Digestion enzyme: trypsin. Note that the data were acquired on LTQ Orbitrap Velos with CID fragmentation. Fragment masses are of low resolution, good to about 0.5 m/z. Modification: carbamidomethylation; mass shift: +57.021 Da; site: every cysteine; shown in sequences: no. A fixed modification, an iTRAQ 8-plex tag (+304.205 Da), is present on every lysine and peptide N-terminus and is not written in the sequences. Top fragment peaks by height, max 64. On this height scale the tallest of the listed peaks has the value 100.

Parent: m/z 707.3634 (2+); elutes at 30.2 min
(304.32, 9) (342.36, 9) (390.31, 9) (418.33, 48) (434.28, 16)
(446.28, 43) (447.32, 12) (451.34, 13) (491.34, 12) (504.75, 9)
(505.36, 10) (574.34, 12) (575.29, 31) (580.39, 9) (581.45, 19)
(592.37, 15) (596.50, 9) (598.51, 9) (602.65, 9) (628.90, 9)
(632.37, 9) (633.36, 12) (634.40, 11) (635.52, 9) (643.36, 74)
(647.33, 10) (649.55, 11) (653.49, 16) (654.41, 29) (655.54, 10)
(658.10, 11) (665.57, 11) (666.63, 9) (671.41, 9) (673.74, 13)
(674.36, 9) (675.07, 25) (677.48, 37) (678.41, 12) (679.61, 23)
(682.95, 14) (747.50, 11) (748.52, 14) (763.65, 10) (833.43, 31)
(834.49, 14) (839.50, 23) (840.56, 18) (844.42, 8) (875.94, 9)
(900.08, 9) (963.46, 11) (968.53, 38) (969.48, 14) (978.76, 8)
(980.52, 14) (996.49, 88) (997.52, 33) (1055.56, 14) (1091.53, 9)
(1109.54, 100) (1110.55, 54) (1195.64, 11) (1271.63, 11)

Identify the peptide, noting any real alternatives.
{"LYEEESPSR": 0.98}

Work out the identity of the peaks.
  996.49 y8
  418.33 b1
  446.28 y4
  968.53 b5
  997.52 y8 iso1
  575.29 y5
  833.43 y7
  839.50 b4
  581.45 b2
  834.49 y7 iso1
  1055.56 b6
  969.48 b5 iso1
  447.32 y4 iso1
  390.31 a1

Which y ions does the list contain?
y4, y5, y7 and y8.

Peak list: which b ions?
b1, b2, b4, b5 and b6.

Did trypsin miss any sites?
None present.

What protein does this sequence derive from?
Methylenetetrahydrofolate reductase (Mthfr, A6IU41, Rattus norvegicus), residues 638 to 646.